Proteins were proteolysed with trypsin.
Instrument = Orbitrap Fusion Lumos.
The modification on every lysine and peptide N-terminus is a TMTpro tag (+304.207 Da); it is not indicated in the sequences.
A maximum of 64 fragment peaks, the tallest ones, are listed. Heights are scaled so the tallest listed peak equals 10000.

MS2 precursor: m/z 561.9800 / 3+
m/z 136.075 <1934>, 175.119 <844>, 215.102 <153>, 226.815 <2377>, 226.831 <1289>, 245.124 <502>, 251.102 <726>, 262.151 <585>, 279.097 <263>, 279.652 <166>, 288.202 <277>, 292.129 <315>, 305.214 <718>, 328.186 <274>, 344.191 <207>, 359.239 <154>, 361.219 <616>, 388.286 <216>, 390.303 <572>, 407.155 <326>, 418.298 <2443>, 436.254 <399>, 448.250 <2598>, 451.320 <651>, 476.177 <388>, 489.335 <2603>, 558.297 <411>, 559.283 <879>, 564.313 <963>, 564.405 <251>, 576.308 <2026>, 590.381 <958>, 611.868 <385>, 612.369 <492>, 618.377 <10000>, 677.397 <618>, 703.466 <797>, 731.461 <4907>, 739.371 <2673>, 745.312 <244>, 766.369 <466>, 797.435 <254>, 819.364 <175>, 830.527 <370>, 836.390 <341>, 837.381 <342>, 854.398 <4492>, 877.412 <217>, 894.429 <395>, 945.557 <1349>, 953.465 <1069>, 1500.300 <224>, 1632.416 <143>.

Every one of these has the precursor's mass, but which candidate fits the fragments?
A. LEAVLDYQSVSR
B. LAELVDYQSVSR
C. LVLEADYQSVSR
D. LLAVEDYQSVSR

Option: B; peptide: LAELVDYQSVSR.

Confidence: confident
Fragment matches:
  175.119 y1
  262.151 y2
  361.219 y3
  448.250 y4
  576.308 y5
  739.371 y6
  854.398 y7
  953.465 y8
  418.298 b1
  489.335 b2
  618.377 b3
  731.461 b4
  830.527 b5
  945.557 b6
  245.124 y2-17
  344.191 y3-17
  558.297 y5-18
  559.283 y5-17
  279.652 y5-18^2
  836.390 y7-18
  390.303 a1
  590.381 a3
  703.466 a4
  215.102 internal VD
  251.102 internal DY-28
  279.097 internal DY
  292.129 internal YQ
  328.186 internal LVD
  407.155 internal DYQ
  136.075 Imm-Y
  305.214 tag ion